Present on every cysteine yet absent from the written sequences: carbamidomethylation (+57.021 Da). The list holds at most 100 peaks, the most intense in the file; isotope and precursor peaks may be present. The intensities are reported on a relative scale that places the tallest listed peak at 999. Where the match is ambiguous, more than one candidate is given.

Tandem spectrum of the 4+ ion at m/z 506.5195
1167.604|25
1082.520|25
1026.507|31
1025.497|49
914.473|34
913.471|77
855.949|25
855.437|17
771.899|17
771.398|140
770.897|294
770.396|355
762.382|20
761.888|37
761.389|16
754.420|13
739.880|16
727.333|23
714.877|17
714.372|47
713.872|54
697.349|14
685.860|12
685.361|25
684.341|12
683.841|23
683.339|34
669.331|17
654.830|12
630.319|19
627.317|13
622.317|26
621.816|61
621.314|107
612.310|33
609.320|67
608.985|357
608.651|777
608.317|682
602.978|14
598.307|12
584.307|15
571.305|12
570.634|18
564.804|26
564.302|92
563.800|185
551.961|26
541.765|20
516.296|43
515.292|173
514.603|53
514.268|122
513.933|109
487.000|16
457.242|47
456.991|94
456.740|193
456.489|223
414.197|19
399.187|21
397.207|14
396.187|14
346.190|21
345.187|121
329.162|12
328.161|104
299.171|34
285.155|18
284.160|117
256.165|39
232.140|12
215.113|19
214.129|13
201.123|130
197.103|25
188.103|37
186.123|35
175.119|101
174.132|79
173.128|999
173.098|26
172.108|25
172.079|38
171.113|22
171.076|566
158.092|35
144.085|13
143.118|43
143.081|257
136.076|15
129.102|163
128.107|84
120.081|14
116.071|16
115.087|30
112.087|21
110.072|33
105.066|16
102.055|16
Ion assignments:
112.087 immonium R-NH3
143.081 internal-P[Oxidation]G-CO
143.118 internal-GL-CO
144.085 internal-P[Oxidation]G-CO M+1
158.092 y1-NH3
171.076 internal-P[Oxidation]G
171.113 internal-GL
172.079 internal-P[Oxidation]G M+1
173.098 y3^2
173.128 a2
174.132 a2 M+1
175.119 y1
186.123 internal-GK
201.123 b2
214.129 y2-H2O
215.113 y2-NH3
232.140 y2
284.160 internal-IP[Oxidation]G
299.171 internal-P[Oxidation]GK
328.161 y3-NH3
329.162 y3-NH3 M+1
345.187 y3
346.190 y3 M+1
397.207 internal-P[Oxidation]GLP[Oxidation]
399.187 internal-P[Oxidation]GLD
414.197 internal-P[Oxidation]GKD
456.489 y18^4
456.740 y18^4 M+1
456.991 y18^4 M+2
457.242 y18^4 M+3
513.933 y15^3
514.268 y15^3 M+1
514.603 y15^3 M+2
515.292 y5
516.296 y5 M+1
563.800 y11^2
564.302 y11^2 M+1
564.804 y11^2 M+2
570.634 y17^3
608.317 y18^3
608.651 y18^3 M+1
608.985 y18^3 M+2
609.320 y18^3 M+3
612.310 y6-H2O
621.314 y12^2
621.816 y12^2 M+1
622.317 y12^2 M+2
627.317 internal-P[Oxidation]GKDGR
630.319 y6
685.361 y13^2
685.860 y13^2 M+1
713.872 y14^2
714.372 y14^2 M+1
714.877 y14^2 M+2
761.389 y15-H2O^2
761.888 y15-NH3^2
762.382 y15-NH3^2 M+1
770.396 y15^2
770.897 y15^2 M+1
771.398 y15^2 M+2
771.899 y15^2 M+3
913.471 y9
914.473 y9 M+1
Best match: SIP[Oxidation]GLP[Oxidation]GKDGRP[Oxidation]GLDGLP[Oxidation]GR (confidence 75%); anything else (confidence 25%)
Observed mass: 2022.049 Da

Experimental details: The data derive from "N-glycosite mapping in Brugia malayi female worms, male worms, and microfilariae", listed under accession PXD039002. The material is from Brugia malayi. Sample conditions: material: whole worms; time: adult male; treatment: PNGase F deglycosylation in 18O water; extract: total tryptic peptides (no enrichment). The proteins underwent trypsin digestion. Tandem mass spectra were obtained on Q Exactive.